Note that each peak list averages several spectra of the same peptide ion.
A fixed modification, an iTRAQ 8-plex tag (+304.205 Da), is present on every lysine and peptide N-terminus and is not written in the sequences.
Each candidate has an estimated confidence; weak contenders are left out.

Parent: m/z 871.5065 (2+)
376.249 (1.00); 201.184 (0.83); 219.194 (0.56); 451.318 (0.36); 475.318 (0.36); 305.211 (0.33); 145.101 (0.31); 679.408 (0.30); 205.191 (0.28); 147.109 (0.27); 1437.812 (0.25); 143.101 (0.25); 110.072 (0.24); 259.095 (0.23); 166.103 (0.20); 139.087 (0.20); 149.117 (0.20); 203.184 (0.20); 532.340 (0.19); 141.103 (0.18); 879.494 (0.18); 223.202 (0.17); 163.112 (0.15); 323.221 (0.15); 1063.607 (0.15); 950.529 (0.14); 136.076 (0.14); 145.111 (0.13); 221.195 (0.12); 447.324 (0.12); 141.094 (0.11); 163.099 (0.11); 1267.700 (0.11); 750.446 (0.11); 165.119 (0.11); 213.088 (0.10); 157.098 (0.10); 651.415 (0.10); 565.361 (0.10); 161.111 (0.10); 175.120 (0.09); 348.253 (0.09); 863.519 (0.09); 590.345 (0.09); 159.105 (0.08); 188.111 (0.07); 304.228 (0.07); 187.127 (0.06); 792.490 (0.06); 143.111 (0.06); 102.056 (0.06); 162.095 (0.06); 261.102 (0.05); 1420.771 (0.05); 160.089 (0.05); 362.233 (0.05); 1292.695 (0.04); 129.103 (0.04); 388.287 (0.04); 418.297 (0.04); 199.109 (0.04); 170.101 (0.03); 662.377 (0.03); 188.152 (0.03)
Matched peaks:
y1	451.318
y2	565.361
y4	792.490
y5	863.519
y9	1267.700
b1	376.249
b2	475.318
b3	532.340
b4	679.408
b5	750.446
b6	879.494
b7	950.529
b8	1063.607
y3-NH3	662.377
a1	348.253
a2	447.324
a4	651.415
Imm-E	102.056
cleaved tag	305.211
Peptide: AVGFAEALNNK
How sure: firm, 99%
Not ruled out: none close
Calculated mass: 1740.9984 Da | Bonds covered: 10 of 10 | Taxon: Escherichia coli | Stretches of unproven order: none

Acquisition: The sample was prepared from Escherichia coli. Fragmentation was done with HCD.